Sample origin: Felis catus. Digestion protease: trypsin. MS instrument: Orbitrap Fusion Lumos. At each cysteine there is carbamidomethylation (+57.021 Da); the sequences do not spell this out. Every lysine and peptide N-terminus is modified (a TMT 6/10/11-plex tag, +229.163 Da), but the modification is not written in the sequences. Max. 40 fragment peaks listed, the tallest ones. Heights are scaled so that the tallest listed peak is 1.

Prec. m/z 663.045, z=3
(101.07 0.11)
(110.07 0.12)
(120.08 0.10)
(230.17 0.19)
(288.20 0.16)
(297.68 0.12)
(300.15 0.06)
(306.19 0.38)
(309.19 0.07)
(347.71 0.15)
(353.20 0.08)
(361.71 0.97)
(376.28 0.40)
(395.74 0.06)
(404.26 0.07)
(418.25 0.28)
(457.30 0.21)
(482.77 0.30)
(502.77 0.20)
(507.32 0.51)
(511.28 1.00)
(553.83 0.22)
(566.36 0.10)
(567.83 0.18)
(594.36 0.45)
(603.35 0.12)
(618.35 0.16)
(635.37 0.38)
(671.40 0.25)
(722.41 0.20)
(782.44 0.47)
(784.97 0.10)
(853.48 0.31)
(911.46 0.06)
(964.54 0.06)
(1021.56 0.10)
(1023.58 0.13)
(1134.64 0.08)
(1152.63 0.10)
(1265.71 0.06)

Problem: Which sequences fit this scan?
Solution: LNHQLEGLAFQMK (0.99)

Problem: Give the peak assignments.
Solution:
m/z 511.28: b_7(2+)
m/z 361.71: b_4(2+)
m/z 507.32: y_2
m/z 782.44: y_4
m/z 594.36: b_3
m/z 376.28: y_1
m/z 635.37: y_3
m/z 853.48: y_5
m/z 482.77: b_6(2+)
m/z 418.25: b_5(2+)
m/z 457.30: b_2
m/z 722.41: b_4
m/z 502.77: b_7-NH3(2+)
m/z 230.17: whole tag
m/z 567.83: b_8(2+)
m/z 618.35: y_3-NH3
m/z 1023.58: y_7
m/z 603.35: b_9(2+)
m/z 110.07: Imm-H
m/z 297.68: b_3(2+)
m/z 101.07: Imm-Q
m/z 1021.56: b_7
m/z 120.08: Imm-F
m/z 566.36: a_3
m/z 1152.63: y_8
m/z 353.20: b_4-NH3(2+)
m/z 1134.64: b_8
m/z 300.15: int. LEG
m/z 964.54: b_6
m/z 1265.71: y_9

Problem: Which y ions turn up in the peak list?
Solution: y1, y2, y3, y4, y5, y7, y8 and y9.

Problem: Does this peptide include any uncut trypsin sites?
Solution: There are none.

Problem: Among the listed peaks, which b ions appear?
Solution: b2, b3, b4, b5, b6, b7, b8 and b9.